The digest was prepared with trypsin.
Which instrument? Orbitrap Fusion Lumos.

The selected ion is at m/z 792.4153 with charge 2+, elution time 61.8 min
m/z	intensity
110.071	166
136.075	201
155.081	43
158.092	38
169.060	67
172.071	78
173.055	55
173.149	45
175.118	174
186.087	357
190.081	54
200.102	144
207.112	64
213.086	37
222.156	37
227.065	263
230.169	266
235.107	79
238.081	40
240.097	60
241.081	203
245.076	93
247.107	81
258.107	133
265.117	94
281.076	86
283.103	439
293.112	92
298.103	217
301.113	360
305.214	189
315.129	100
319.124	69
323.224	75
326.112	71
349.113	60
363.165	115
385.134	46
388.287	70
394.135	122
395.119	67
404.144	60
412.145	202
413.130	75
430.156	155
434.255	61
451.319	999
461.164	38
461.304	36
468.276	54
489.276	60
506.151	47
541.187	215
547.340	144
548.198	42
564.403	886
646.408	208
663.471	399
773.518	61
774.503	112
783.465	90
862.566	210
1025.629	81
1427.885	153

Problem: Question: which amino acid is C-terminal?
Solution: It is lysine (K).

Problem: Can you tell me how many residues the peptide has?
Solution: Peptide length = 11 residues.

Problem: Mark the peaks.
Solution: imm Y = 136.075, internal-GQ-CO = 158.092, internal-DG = 173.055, internal-GQ = 186.087, internal-AQ = 200.102, internal-YA-CO = 207.112, b2-H2O = 227.065, internal-YA = 235.107, internal-QE-H2O = 240.097, b2 = 245.076, internal-QE = 258.107, internal-EY-CO = 265.117, internal-EY = 293.112, internal-DGQ = 301.113, tag ion = 305.214, internal-GQE = 315.129, internal-YAQ = 363.165, b4-H2O = 412.145, b4-NH3 = 413.130, b4 = 430.156, y1 = 451.319, b5-H2O = 541.187, y2 = 564.403, y3 = 663.471, y4-H2O = 773.518, y4-NH3 = 774.503, y5 = 862.566, y6 = 1025.629

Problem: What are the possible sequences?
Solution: EDGQEYAQVIK[TMTpro] (prob. 99%)

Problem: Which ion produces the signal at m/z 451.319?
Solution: m/z: 451.319 | Ion: y1 | Description: the last residue (K), charge 1+

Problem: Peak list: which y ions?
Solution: y1, y2, y3, y5 and y6.

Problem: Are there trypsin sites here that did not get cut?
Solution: No missed cleavages.